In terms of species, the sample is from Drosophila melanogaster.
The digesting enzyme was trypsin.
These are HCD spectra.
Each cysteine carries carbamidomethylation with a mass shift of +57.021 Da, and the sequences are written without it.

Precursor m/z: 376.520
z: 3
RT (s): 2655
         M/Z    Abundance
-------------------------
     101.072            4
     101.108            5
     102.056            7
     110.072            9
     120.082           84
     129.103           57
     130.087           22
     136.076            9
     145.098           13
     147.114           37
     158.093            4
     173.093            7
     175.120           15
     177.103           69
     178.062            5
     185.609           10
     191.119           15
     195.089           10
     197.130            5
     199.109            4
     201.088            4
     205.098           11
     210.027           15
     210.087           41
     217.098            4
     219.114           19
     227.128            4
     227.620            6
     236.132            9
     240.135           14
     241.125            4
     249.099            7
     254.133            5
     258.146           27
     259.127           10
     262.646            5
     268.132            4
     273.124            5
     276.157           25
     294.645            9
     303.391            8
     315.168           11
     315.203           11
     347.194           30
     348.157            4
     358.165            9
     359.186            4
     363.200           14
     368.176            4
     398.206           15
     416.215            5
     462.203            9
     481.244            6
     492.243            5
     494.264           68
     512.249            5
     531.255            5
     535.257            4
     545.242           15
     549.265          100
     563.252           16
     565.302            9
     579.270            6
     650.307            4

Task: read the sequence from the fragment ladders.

The neutral mass calculated from the precursor m/z 376.520 and charge 3+ is 1126.538 Da.

Stepping through the y ions from the C-terminus, beginning from water plus a proton (19.018):
y1 147.114: +128.096 = K
y2 276.157: +129.043 = E
y3 347.194: +71.037 = A
y4 494.264: +147.070 = F
y5 565.302: +71.038 = A
Final y -> MH+: 562.24 = a stretch that the mass alone does not identify

The b series is read from the N-terminus and starts from a proton (1.007):
b2 258.146: +257.139 = possibly E + K, or R + T
b3 315.168: +57.022 = G
b4 462.203: +147.035 = M(+15.99)
b5 563.252: +101.049 = T

Result: {257.139}GM[Oxidation]TAFAEK, incomplete where a mass is shown.

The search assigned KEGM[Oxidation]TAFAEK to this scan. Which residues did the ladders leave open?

- KE: calculated 257.138, observed 257.139
The peptide's calculated mass is 1126.533 Da.

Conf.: very high
Fragment ions:
120.082  imm. F
494.264  y4
129.103  y1-H2O
147.114  y1
347.194  y3
258.146  b2
276.157  y2
130.087  y1-NH3
563.252  b5
545.242  b5-H2O
398.206  b4-CH4SO
240.135  b2-H2O
315.168  b3
259.127  y2-NH3
462.203  b4
565.302  y5
102.056  imm. E
101.108  a1
273.124  b5-H2O²⁺
535.257  a5
348.157  internal FAE